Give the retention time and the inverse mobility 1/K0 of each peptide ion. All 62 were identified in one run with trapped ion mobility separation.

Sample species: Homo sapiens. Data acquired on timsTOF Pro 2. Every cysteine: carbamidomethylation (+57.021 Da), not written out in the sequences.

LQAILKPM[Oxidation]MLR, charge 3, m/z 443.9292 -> 1/K0 0.826, RT 59.3 min
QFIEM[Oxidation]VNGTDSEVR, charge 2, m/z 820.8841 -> 1/K0 1.053, RT 54.2 min
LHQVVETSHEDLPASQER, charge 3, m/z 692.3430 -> 1/K0 0.925, RT 37.7 min
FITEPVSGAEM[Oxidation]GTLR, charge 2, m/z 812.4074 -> 1/K0 1.061, RT 59.8 min
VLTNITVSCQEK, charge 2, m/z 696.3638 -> 1/K0 0.990, RT 49.5 min
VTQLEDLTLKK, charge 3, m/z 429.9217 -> 1/K0 0.755, RT 52.4 min
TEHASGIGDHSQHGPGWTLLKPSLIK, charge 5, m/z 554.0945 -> 1/K0 0.922, RT 60.0 min
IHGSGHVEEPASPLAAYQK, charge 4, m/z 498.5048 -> 1/K0 0.873, RT 44.2 min
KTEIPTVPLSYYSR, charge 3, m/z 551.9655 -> 1/K0 0.814, RT 64.9 min
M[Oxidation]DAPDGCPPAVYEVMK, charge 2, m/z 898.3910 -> 1/K0 1.109, RT 64.4 min
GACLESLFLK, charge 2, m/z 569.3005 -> 1/K0 0.909, RT 77.0 min
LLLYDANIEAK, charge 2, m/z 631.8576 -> 1/K0 1.005, RT 68.0 min
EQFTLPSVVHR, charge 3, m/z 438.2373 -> 1/K0 0.791, RT 60.6 min
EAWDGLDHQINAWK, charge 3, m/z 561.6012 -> 1/K0 0.846, RT 70.1 min
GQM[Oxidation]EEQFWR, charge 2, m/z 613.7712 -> 1/K0 0.927, RT 49.7 min
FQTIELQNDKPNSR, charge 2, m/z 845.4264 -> 1/K0 1.126, RT 46.2 min
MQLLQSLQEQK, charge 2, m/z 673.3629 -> 1/K0 0.999, RT 62.8 min
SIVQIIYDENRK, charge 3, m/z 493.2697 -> 1/K0 0.820, RT 60.8 min
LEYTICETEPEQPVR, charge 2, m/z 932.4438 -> 1/K0 1.129, RT 60.0 min
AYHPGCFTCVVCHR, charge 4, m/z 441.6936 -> 1/K0 0.788, RT 43.0 min
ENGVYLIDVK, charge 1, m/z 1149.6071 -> 1/K0 1.422, RT 63.5 min
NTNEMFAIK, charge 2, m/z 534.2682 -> 1/K0 0.898, RT 54.6 min
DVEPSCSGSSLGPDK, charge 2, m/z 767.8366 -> 1/K0 1.017, RT 40.7 min
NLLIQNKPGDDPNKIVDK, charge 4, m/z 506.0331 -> 1/K0 0.873, RT 50.9 min
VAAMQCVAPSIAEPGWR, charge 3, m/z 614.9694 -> 1/K0 0.911, RT 71.9 min
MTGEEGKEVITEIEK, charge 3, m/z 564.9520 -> 1/K0 0.876, RT 55.9 min
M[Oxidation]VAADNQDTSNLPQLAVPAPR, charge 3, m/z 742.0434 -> 1/K0 0.981, RT 69.6 min
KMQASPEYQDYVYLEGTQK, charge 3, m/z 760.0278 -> 1/K0 1.007, RT 60.5 min
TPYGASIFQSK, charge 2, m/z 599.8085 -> 1/K0 0.939, RT 56.7 min
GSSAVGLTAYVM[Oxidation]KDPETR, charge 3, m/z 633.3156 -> 1/K0 0.925, RT 55.6 min
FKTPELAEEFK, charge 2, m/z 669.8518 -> 1/K0 0.998, RT 60.1 min
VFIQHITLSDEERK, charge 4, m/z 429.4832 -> 1/K0 0.784, RT 51.7 min
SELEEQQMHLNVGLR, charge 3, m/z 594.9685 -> 1/K0 0.875, RT 60.8 min
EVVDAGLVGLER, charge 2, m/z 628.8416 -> 1/K0 0.964, RT 66.4 min
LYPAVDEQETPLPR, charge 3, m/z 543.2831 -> 1/K0 0.897, RT 62.9 min
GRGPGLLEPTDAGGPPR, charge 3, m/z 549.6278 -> 1/K0 0.899, RT 48.0 min
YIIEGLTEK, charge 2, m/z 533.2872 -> 1/K0 0.903, RT 59.5 min
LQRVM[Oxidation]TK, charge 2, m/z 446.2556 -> 1/K0 0.841, RT 31.4 min
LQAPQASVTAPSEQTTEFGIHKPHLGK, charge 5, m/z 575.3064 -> 1/K0 0.916, RT 57.8 min
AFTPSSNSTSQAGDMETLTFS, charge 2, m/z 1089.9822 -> 1/K0 1.201, RT 79.1 min
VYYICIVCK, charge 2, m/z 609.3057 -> 1/K0 0.939, RT 65.3 min
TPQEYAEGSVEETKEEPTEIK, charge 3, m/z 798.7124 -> 1/K0 1.017, RT 51.6 min
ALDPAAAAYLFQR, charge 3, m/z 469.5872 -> 1/K0 0.841, RT 80.6 min
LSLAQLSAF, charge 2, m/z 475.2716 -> 1/K0 0.820, RT 92.5 min
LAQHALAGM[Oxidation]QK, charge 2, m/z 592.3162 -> 1/K0 0.927, RT 45.7 min
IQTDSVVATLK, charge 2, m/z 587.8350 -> 1/K0 0.955, RT 56.3 min
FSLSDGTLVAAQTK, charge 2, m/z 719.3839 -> 1/K0 1.028, RT 66.6 min
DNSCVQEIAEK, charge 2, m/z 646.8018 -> 1/K0 0.977, RT 41.1 min
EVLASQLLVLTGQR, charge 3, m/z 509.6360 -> 1/K0 0.852, RT 84.5 min
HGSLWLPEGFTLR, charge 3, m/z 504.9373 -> 1/K0 0.851, RT 80.5 min
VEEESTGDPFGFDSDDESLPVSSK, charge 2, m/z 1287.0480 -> 1/K0 1.286, RT 77.4 min
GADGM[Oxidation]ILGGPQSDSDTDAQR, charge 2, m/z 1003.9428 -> 1/K0 1.152, RT 45.9 min
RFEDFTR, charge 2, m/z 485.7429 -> 1/K0 0.858, RT 36.7 min
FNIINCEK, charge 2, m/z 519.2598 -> 1/K0 0.886, RT 50.6 min
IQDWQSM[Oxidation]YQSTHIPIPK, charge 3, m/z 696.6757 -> 1/K0 0.958, RT 66.0 min
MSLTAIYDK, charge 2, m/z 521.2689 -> 1/K0 0.888, RT 60.2 min
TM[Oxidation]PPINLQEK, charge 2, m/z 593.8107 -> 1/K0 0.930, RT 46.4 min
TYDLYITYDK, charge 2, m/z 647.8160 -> 1/K0 0.994, RT 63.8 min
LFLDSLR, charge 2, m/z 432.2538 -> 1/K0 0.841, RT 69.1 min
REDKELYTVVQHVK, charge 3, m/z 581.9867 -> 1/K0 0.923, RT 43.8 min
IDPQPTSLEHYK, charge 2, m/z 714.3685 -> 1/K0 1.049, RT 45.9 min
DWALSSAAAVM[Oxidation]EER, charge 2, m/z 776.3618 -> 1/K0 1.046, RT 66.5 min